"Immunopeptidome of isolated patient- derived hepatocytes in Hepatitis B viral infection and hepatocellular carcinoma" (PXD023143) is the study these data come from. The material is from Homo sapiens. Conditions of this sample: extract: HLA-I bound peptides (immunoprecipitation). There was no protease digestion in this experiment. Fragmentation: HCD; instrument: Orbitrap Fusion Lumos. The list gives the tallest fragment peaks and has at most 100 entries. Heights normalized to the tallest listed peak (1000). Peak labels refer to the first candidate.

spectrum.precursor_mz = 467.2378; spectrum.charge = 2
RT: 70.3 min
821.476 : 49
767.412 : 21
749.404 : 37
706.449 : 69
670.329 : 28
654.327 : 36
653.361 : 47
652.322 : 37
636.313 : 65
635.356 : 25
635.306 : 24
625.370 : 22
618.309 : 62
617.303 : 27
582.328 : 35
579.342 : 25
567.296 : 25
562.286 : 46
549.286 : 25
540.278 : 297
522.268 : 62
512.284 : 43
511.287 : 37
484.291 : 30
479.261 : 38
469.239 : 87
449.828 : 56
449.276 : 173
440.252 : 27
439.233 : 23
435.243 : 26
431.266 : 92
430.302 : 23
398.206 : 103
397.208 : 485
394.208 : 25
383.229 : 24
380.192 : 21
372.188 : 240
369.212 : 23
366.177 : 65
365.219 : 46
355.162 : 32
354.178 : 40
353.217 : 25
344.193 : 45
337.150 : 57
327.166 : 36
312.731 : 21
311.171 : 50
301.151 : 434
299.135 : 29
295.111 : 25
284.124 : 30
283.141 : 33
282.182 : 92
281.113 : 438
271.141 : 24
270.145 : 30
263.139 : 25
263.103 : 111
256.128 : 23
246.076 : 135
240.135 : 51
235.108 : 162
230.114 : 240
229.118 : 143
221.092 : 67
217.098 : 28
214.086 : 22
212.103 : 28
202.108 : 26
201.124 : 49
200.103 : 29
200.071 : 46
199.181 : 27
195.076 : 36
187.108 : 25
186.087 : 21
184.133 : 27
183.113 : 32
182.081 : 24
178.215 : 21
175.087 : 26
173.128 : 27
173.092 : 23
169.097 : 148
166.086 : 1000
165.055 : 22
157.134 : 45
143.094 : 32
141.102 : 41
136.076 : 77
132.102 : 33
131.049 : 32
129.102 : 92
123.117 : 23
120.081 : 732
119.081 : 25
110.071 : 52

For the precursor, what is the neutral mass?
Take the m/z, subtract 1.00728, multiply what remains by 2, and you get 932.461 Da.

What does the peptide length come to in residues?
Its length is 9 residues.

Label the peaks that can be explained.
y1 = 166.086; imm(F) = 120.081; PALD internal = 397.208; y2 = 281.113; b3 = 301.151; b6 = 540.278; b4 = 372.188; b2 = 230.114; AP internal = 169.097; LD internal = 229.118; y2-H2O = 263.103; PAL internal = 282.182; b5 = 469.239; b6-H2O = 522.268; AAP internal = 240.135; AAPA internal = 311.171; LD-CO internal = 201.124; b7 = 653.361; y5 = 562.286; a4 = 344.193; a6 = 512.284; AP-CO internal = 141.102; b4-H2O = 354.178; b3-H2O = 283.141; b4-NH3 = 355.162; b3-NH3 = 284.124; QA internal = 200.103; b2-H2O = 212.103; APAL internal = 353.217; b7-H2O = 635.356; QAA internal = 271.141; a7 = 625.370

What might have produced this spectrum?
  TQAAPALDF, 99%

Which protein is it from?
Nicotinate-nucleotide pyrophosphorylase [carboxylating] (QPRT, Q15274), residues 273 to 281.

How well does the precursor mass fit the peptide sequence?
Using the theoretical m/z of 467.2374, one obtains an error of +0.7 ppm.

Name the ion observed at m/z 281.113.
m/z 281.113 is labelled y2, which refers to the last 2 residues (DF), charge 1+.